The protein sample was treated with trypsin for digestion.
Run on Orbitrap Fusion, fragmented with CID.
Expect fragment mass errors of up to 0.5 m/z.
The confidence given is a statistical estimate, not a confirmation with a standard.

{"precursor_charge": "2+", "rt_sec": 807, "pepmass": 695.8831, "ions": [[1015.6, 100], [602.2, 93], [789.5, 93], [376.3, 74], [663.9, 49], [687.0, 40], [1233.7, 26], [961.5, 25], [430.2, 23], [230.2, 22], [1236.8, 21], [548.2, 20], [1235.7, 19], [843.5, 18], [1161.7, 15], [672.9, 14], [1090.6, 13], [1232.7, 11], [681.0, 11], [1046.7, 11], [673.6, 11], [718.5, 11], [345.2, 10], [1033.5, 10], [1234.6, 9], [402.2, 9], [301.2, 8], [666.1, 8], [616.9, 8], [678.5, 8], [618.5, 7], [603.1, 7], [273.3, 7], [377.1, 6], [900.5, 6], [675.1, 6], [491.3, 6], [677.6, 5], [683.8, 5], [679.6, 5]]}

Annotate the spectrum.
mz,ion
1015.6,b_8
602.2,b_4
789.5,y_5
376.3,y_1
687.0,parent-H2O++
961.5,y_7
430.2,b_2
548.2,y_3
843.5,b_6
1090.6,y_8
718.5,y_4
402.2,a_2
301.2,b_1
603.1,b_4 M+1
273.3,a_1
377.1,y_1 M+1
900.5,b_7
491.3,y_2

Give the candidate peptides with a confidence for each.
#1 [TMT6plex]-AEGDAK[Acetyl]GDK[TMT6plex] | very strong

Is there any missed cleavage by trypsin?
It has none.

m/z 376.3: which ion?
The peak at m/z 376.3 belongs to y_1, i.e. the last residue (K), charge 1+.